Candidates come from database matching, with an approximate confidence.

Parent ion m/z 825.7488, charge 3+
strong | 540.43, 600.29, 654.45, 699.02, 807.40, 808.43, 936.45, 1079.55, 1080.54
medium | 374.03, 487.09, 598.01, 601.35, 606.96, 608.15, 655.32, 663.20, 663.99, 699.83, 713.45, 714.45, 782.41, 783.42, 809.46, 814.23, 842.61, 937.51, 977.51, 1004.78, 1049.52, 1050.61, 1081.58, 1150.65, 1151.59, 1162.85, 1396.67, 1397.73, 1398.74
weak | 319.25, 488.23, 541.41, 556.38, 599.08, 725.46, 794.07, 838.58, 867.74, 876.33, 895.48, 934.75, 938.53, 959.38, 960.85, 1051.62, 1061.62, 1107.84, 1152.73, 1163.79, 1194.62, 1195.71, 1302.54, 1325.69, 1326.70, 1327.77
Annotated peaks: 319.25 = y3, 725.46 = y6, 782.41 = y7, 895.48 = y8, 1079.55 = y10, 540.43 = y10++, 1150.65 = y11, 934.75 = y18++, 606.96 = b11++, 1325.69 = b12, 663.20 = b12++, 1396.67 = b13, 699.02 = b13++, 1107.84 = b21++, 1061.62 = y10-H2O, 1194.62 = b11-H2O, 598.01 = b11-H2O++, 654.45 = b12-H2O++, 838.58 = b16-H2O++, 783.42 = y7 isotope, 1080.54 = y10 isotope, 1151.59 = y11 isotope, 1397.73 = b13 isotope
Ranking:
1) (+57.02)-APPWVPAMGFTLAPSLGC(+57.02)FVGSR (0.25)
Measured neutral mass: 2474.225 Da

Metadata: Species in the dataset: Homo sapiens and Mus musculus. Conditions of this sample: method: CID, ion trap MS/MS peak list (MaxQuant). Digestion protease: trypsin. Fragment m/z values are accurate only to about 0.5.